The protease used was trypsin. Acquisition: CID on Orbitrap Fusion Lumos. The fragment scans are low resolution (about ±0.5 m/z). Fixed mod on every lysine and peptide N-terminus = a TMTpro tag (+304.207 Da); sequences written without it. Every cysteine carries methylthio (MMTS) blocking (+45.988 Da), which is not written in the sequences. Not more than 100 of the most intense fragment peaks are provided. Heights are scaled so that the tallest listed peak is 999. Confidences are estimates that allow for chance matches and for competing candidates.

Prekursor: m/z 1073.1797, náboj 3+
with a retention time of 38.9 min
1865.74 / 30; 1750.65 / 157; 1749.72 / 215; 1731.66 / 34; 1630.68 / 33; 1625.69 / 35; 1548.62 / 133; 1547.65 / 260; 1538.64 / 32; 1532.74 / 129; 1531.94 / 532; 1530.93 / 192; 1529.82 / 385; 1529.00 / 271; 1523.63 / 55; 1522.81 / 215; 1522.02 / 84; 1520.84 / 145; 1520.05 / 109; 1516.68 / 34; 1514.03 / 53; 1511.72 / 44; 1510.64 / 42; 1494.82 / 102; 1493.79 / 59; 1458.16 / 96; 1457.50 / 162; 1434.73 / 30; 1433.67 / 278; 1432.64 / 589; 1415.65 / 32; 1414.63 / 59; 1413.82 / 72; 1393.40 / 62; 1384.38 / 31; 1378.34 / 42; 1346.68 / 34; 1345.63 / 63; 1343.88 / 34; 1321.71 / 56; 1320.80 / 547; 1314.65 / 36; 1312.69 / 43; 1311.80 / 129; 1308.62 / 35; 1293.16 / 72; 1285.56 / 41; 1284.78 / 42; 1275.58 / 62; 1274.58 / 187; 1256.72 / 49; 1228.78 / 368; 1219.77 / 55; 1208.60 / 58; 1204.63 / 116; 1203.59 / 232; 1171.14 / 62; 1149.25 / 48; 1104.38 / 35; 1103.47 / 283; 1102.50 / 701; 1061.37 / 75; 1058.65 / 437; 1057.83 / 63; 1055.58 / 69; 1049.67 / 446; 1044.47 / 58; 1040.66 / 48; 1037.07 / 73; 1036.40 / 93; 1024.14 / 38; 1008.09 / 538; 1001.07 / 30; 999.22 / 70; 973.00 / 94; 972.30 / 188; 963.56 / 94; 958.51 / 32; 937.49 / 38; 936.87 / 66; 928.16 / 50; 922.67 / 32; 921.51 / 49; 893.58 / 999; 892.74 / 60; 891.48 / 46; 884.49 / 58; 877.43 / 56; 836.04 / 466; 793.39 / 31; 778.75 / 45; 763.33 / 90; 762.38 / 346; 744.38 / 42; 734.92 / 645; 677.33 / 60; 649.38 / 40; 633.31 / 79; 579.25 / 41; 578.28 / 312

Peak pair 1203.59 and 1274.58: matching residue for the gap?
The residue mass of alanine (A) is 71.04, which matches the gap of 70.99.

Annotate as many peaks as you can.
633.31 → y5
762.38 → y6 +E
877.43 → y7 +D
1102.50 → y9 +PQ
1203.59 → y10 +T
1274.58 → y11 +A
1345.63 → y12 +A
1432.64 → y13 +S
1547.65 → y14 +D
1749.72 → y16 +SD
1149.25 → y18++ +KD
1320.80 → y22++
1378.34 → y23++ +D
1413.82 → y24++ +A
578.28 → b3 +SAD
649.38 → b4 +A
793.39 → b6 +GS
921.51 → b7 +Q
734.92 → b9++ +KD
836.04 → b11++ +SD
893.58 → b12++ +D
972.30 → b14++ +SA
1008.09 → b15++ +A
1058.65 → b16++ +T
1171.14 → b18++ +PQ
1228.78 → b19++ +D
1293.16 → b20++ +E
1393.40 → b22++ +TV
1457.50 → b23++ +E
744.38 → y6-H2O
1311.80 → y22-H2O++
963.56 → b14-H2O++
1049.67 → b16-H2O++
579.25 → b3 iso1
763.33 → y6 iso1
922.67 → b7 iso1
1103.47 → y9 iso1
1204.63 → y10 iso1
1275.58 → y11 iso1
1346.68 → y12 iso1
1433.67 → y13 iso1
1548.62 → y14 iso1
1750.65 → y16 iso1

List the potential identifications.
SADAGSQKDSDDSAATPQDETVEER [0.99]

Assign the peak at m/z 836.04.
The peak at m/z 836.04 comes from b11++, that is, the first 11 residues (SADAGSQKDSD), charge 2+.